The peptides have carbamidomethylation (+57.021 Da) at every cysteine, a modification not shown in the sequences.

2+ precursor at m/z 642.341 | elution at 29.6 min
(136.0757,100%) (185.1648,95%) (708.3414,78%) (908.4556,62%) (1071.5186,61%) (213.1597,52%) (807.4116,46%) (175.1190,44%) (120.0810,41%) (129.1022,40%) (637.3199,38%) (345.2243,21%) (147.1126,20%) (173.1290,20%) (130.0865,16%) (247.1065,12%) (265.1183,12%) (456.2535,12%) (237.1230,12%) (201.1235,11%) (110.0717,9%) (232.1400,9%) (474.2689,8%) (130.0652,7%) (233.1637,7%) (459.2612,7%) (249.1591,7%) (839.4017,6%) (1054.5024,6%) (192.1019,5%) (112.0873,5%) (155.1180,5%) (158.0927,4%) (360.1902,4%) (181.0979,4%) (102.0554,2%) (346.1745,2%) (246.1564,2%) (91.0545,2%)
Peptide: VLYTVANNYAR, confident, 99%
Modifications: none; Molecular formula: C58H90N16O17; Calculated monoisotopic mass: 1282.6670 Da; Share of listed intensity explained: 70%; Protein: Clathrin heavy chain (LMXM_36_1630, E9AST4); Protein positions: 1233-1243; Organism: Leishmania mexicana; Order not shown by the fragments: V1-L2, A6-Y9
Matched peaks: 112.0873 [immonium R-NH3] | 136.0757 [immonium Y] | 158.0927 [y1-NH3] | 173.1290 [int(TV-CO)] | 175.1190 [y1] | 185.1648 [a2] | 201.1235 [int(TV)] | 213.1597 [b2] | 237.1230 [int(YT-CO)] | 246.1564 [y2] | 247.1065 [int(YT-H2O)] | 265.1183 [int(YT)] | 459.2612 [b4-H2O] | 708.3414 [y6] | 807.4116 [y7] | 908.4556 [y8] | 1054.5024 [y9-NH3] | 1071.5186 [y9]

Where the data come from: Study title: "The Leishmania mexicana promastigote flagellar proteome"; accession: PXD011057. Source organism: Leishmania mexicana MHOM/GT/2001/U1103. Conditions of this sample: run type: fraction series; time: promastigote stage; material: deflagellated cell bodies; extract: detergent-soluble (1% octylglucoside supernatant); fraction: gel slice 3. The digesting enzyme was trypsin. Note that the instrument was Q Exactive.